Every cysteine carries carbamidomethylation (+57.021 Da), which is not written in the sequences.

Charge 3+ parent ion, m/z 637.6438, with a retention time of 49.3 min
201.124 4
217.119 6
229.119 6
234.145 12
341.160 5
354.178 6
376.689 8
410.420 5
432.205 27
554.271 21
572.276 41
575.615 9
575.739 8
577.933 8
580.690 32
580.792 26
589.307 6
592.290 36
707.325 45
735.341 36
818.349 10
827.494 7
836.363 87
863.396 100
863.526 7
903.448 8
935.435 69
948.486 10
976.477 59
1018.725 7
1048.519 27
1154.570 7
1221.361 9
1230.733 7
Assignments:
201.124	internal-VE-CO
217.119	y(2)-NH3
229.119	internal-VE
234.145	y(2)
432.205	b(7) 2+
554.271	b(5)-H2O
572.276	b(5)
592.290	y(6)
707.325	y(7)
735.341	b(6)
818.349	y(8)-H2O
836.363	y(8)
863.396	b(7)
935.435	y(9)
948.486	a(8)
976.477	b(8)
1048.519	y(10)
Likeliest peptide: NRDVSYQIVEDGSDVSK
Estimated probability: 0.99
PTMs: none | Chemical formula: C79H127N23O32 | Precursor mass error: +4.1 ppm | Explained intensity: 78% | Bonds covered: 8 of 16 | Precursor neutral mass: 1909.910 Da

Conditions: Origin (species): Homo sapiens. Sample conditions: material: cerebrospinal fluid microvesicles. Digest: trypsin. Which fragmentation method? HCD.